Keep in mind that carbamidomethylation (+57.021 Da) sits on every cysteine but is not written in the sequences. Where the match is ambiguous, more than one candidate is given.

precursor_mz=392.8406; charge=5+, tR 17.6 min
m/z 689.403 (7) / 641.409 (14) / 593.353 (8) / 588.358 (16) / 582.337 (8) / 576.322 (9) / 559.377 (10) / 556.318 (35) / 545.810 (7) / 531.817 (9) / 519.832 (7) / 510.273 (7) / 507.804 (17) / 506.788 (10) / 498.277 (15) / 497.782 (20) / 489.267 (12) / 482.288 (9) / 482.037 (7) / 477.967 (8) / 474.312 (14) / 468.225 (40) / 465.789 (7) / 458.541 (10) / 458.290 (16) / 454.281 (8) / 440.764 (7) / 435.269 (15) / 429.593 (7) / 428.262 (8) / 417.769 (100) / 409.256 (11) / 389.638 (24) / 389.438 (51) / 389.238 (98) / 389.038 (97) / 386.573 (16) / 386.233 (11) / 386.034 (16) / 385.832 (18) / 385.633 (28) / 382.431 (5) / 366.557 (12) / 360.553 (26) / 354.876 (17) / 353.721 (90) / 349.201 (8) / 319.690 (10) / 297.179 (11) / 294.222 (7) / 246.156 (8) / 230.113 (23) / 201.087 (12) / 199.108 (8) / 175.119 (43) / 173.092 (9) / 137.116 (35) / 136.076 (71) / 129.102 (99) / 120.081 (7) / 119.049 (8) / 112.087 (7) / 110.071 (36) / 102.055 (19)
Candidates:
1) ENRKKKNNIKLYVRR with an M+1 precursor [strong, 85%]
Modifications: none; Elemental formula: C85H151N31O22; Matched intensity: 55%; Protein: Heat shock protein HSP 90-alpha (HSP90AA1, P07900); Taxon: Homo sapiens; Residues whose order the peaks leave open: E1-K4, Y12-R14
Assigned peaks:
102.055  a1+
112.087  immonium R-NH3
136.076  immonium Y
175.119  y1+
297.179  y4++
319.690  b5-H2O++
353.721  y5++
389.038  parent-H2O^5
389.238  parent-NH3^5
389.438  parent-NH3^5 M+1
389.638  parent-NH3^5 M+2
409.256  y6-NH3++
417.769  y6++
435.269  y10+++
440.764  b7-H2O++
474.312  y7++
477.967  y11+++
497.782  b8-H2O++
498.277  b8-NH3++
506.788  b8++
510.273  b4-H2O+
576.322  y4-NH3+
588.358  y9++
593.353  y4+
689.403  y5-NH3+

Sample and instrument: Material from Homo sapiens was analysed. Sample details: material: cell lysate; method: SILAC, Q Exactive; silac pair: MCF-10A vs MCF-7. The peptide ions were fragmented by HCD.